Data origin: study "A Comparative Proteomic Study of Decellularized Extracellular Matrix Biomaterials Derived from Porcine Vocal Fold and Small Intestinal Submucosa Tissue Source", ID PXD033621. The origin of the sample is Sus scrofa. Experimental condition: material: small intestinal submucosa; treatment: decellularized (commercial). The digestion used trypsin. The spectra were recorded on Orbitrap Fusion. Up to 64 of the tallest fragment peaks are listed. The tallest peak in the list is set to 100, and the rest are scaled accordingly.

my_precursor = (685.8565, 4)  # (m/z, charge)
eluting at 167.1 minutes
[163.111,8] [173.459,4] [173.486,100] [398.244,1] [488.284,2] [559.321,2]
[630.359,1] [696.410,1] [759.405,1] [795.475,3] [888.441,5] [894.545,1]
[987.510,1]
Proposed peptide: QFPPILVVLASADSEDAVEEAAEALR
Match confidence: 90%
Next best: -
Chemical formula: C121H194N30O42
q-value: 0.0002
Peak labels:
y4: 488.284
y5: 559.321
y6: 630.359
b6: 696.410
y7: 759.405
b7: 795.475
y8: 888.441
b8: 894.545
y9: 987.510